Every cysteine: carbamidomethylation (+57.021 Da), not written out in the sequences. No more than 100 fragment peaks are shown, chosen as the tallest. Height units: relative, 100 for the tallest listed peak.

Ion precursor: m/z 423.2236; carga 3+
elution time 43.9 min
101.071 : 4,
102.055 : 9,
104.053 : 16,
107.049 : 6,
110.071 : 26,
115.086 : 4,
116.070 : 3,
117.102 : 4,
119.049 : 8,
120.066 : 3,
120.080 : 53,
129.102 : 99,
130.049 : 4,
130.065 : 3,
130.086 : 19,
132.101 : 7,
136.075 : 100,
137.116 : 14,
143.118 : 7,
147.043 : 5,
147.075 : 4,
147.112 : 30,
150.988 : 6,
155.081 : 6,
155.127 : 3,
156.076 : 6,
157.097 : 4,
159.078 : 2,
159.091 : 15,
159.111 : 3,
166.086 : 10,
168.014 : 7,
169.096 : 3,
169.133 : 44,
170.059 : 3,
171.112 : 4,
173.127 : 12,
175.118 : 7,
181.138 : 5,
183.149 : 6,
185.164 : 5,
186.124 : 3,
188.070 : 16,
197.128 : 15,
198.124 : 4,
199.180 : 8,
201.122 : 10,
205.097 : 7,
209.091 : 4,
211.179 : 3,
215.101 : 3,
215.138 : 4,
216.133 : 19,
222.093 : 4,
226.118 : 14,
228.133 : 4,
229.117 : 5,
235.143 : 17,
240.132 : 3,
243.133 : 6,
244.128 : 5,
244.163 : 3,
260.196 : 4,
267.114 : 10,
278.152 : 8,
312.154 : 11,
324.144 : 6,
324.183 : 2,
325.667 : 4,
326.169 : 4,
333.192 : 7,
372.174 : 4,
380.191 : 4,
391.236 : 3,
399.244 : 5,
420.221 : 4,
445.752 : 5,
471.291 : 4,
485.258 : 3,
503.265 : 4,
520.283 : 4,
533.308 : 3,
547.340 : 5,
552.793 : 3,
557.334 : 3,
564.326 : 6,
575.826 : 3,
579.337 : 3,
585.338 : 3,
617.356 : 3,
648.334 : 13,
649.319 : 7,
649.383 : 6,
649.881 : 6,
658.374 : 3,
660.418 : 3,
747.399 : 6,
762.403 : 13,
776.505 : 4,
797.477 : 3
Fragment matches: 147.112 (y1 +K), 278.152 (y2 +M), 391.236 (y3 +L), 520.283 (y4 +E), 649.319 (y5 +E), 762.403 (y6 +L), 445.752 (y7^2+ +K), 503.265 (y8^2+ +D), 129.102 (y1-H2O), 130.086 (y1-NH3), 235.143 (a2), 372.174 (internal LEE), 485.258 (internal LEEL), 102.055 (immonium E), 104.053 (immonium M), 136.075 (immonium Y)
Proposed peptide: YVDKLEELMK
Match probability: 0.99
Mods: none; Precursor error: -3.2 ppm; Protein match: Heat shock protein 105 kDa (HSPH1, Q92598); Location: 688-697; Species: Homo sapiens; Order not shown by the fragments: Y1-V2

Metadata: Derived from Homo sapiens. Conditions of this sample: material: cell lysate; method: SILAC, Q Exactive; silac pair: MCF-10A vs MCF-7. Fragmentation was carried out by HCD.